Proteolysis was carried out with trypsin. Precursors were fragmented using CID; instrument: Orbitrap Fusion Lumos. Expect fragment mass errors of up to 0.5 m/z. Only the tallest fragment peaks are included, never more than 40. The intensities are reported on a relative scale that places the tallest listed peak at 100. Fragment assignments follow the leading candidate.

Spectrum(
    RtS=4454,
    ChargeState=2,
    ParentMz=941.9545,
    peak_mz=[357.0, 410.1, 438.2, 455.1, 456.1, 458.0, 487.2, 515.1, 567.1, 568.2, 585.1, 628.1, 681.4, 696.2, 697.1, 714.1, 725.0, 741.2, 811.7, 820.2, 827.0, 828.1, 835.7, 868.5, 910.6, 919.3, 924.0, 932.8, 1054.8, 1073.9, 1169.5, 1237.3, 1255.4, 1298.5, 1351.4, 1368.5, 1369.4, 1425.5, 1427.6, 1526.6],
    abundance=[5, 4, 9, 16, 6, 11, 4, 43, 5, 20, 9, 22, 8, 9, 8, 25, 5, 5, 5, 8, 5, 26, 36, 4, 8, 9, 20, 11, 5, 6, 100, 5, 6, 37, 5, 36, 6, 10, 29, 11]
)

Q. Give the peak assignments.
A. y4 = 458.0, y5 = 515.1, y6 = 628.1, y7 = 741.2, y11 = 1169.5, y12 = 1298.5, y13 = 1427.6, y14 = 1526.6, y15²⁺ = 820.2, b3 = 357.0, b4 = 456.1, b5 = 585.1, b6 = 714.1, b11 = 1255.4, b12 = 1368.5, b13 = 1425.5, y16-H2O²⁺ = 868.5, b4-H2O = 438.2, b5-H2O = 567.1, b5-NH3 = 568.2, b6-H2O = 696.2, b11-H2O = 1237.3, b12-NH3 = 1351.4, parent-H2O²⁺ = 932.8, b12 iso1 = 1369.4

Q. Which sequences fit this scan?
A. ENIVEEPEDSLLGPADR
Posterior probability: 99%